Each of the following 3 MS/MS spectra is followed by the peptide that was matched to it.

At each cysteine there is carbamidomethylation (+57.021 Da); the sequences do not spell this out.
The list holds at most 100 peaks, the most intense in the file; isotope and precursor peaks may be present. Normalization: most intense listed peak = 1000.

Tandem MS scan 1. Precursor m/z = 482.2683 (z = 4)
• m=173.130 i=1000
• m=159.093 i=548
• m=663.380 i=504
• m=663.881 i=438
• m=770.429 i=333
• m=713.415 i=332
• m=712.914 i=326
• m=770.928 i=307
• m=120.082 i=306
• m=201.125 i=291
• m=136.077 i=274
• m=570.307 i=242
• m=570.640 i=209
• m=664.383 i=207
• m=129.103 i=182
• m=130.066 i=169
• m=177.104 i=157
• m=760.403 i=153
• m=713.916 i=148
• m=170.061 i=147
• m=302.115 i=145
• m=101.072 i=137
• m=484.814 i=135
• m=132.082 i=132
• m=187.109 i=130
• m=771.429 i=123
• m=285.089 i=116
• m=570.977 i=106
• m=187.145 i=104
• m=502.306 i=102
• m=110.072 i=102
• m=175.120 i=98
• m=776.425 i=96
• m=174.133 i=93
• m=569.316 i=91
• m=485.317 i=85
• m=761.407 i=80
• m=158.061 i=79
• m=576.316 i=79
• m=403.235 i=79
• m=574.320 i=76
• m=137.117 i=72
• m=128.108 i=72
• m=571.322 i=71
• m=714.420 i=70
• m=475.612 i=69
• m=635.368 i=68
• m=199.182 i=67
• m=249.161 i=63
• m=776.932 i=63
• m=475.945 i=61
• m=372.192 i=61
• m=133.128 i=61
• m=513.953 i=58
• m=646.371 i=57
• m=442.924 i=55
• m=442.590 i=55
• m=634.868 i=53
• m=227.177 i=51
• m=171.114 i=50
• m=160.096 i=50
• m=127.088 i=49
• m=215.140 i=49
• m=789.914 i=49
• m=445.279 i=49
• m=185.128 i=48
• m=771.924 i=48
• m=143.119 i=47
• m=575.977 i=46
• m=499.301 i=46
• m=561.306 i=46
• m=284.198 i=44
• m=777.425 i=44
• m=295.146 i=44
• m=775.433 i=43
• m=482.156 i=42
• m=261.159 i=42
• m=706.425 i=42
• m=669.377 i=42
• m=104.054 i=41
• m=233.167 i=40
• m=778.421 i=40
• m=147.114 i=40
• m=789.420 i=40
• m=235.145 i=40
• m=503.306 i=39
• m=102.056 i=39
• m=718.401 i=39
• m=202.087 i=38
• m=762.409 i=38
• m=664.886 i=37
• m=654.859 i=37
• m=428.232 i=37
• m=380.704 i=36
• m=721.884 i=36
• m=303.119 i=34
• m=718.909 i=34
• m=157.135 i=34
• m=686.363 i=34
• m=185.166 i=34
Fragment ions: 175.120 y1, 484.814 y7^2, 634.868 y10^2, 663.380 y11^2, 442.590 y11^3, 712.914 y12^2, 475.612 y12^3, 770.429 y13^2, 513.953 y13^3, 575.977 y14^3, 201.125 b2, 173.130 a2, 372.192 internal-QDK, 101.072 imm. Q, 159.093 imm. W, 160.096 imm. W+i, 174.133 a2+i, 442.924 y11^3+i, 475.945 y12^3+i, 485.317 y7^2+i, 576.316 y14^3+i, 635.368 y10^2+i, 663.881 y11^2+i, 664.383 y11^2+2i, 664.886 y11^2+3i, 713.415 y12^2+i, 713.916 y12^2+2i, 714.420 y12^2+3i, 770.928 y13^2+i, 771.429 y13^2+2i, 771.924 y13^2+3i
Suggested sequence: TVWDVGGQDKIRPLWR
Match confidence: 90%
Competing matches: n/a

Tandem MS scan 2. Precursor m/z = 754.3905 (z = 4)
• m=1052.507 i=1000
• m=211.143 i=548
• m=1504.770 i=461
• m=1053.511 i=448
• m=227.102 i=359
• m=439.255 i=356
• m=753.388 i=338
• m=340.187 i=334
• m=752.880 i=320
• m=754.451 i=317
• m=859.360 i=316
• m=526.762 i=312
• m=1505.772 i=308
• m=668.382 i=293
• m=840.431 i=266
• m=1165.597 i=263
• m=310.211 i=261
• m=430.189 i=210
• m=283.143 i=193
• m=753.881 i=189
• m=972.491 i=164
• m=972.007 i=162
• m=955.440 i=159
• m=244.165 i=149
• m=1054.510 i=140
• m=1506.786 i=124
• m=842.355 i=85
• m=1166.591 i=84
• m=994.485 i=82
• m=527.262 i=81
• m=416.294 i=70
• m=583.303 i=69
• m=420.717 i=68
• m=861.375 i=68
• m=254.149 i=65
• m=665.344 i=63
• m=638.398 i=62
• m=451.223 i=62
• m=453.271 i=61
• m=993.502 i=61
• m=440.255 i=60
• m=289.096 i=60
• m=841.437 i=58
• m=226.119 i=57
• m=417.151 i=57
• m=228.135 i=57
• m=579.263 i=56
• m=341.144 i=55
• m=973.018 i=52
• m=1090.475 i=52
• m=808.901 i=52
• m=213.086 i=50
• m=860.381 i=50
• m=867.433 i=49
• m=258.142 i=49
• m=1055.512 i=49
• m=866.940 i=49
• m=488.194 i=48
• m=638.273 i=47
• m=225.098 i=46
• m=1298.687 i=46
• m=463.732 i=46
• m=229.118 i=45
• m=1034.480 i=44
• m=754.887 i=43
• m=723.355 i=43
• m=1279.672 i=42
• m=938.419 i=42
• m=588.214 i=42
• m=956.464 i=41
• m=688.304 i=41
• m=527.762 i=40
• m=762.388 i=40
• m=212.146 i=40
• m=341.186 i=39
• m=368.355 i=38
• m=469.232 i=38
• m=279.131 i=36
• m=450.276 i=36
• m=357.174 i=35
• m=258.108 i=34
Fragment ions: 416.294 y3, 668.382 y5, 840.431 y7, 420.717 y7^2, 1052.507 y9, 526.762 y9^2, 1165.597 y10, 583.303 y10^2, 1504.770 y13, 866.940 y15^2, 972.007 y17^2, 688.304 b6, 859.360 b8, 938.419 y8-17, 469.232 y8-18^2, 1034.480 y9-18, 808.901 y14-17^2, 254.149 b3-18, 842.355 b8-17, 955.440 b9-17, 244.165 a3, 211.143 internal-PI, 213.086 internal-PD, 227.102 internal-EP, 229.118 internal-VE, 289.096 internal-CQ, 310.211 internal-IVP, 340.187 internal-PEI, 417.151 internal-CQQ, 439.255 internal-PIVE, 453.271 internal-PEIL, 665.344 internal-PIVEPE, 212.146 internal-PI+i, 440.255 internal-PIVE+i, 527.262 y9^2+i, 527.762 y9^2+2i, 841.437 y7+i, 1053.511 y9+i, 1054.510 y9+2i, 1055.512 y9+3i, 1166.591 y10+i, 1505.772 y13+i, 1506.786 y13+2i
Suggested sequence: ASICQQNGIVPIVEPEILPDGDHDLKR isolated at M+1
Match confidence: 90%
Competing matches: n/a

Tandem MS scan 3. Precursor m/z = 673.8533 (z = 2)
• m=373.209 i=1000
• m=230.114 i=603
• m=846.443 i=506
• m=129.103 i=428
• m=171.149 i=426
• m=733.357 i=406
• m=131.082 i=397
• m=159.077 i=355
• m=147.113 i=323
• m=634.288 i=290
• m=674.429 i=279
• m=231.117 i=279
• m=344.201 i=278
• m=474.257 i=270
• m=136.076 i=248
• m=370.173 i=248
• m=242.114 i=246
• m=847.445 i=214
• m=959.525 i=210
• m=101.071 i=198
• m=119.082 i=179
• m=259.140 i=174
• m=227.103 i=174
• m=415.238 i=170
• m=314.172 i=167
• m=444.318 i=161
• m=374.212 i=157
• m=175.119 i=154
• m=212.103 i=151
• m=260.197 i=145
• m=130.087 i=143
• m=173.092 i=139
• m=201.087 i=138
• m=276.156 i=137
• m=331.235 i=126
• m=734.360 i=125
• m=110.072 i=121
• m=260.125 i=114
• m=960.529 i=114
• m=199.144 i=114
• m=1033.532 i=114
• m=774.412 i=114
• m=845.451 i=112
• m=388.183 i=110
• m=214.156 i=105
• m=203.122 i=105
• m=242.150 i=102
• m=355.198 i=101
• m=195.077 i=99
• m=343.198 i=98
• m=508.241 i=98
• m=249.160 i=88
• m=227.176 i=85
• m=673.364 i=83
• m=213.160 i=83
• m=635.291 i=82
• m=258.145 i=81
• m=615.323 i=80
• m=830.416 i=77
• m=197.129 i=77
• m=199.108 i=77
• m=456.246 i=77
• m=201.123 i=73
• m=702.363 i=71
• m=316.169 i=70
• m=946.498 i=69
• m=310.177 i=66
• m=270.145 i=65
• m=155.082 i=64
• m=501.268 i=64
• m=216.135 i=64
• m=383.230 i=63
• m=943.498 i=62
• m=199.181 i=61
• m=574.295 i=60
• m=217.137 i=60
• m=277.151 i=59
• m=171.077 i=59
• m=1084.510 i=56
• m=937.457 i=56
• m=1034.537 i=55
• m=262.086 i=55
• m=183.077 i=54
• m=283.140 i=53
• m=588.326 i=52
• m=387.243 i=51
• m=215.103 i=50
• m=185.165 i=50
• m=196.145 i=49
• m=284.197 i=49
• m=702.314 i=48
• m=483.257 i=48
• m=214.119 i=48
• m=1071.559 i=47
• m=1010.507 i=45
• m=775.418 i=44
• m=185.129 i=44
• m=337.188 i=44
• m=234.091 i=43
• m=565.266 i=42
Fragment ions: 147.113 y1, 276.156 y2, 373.209 y3, 474.257 y4, 634.288 y5, 733.357 y6, 846.443 y7, 959.525 y8, 159.077 b2, 260.125 b3, 388.183 b4, 501.268 b5, 1071.559 b10, 129.103 y1-18, 130.087 y1-17, 258.145 y2-18, 355.198 y3-18, 456.246 y4-18, 242.114 b3-18, 370.173 b4-18, 483.257 b5-18, 131.082 a2, 343.198 internal-TQI, 101.071 imm. Q, 374.212 y3+i, 635.291 y5+i, 734.360 y6+i, 847.445 y7+i, 960.529 y8+i
Suggested sequence: SATQIIVCTPEK
Match confidence: 99%
Competing matches: n/a
Taxon: Homo sapiens

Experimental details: The origin of the sample is Homo sapiens. Fragmented by HCD.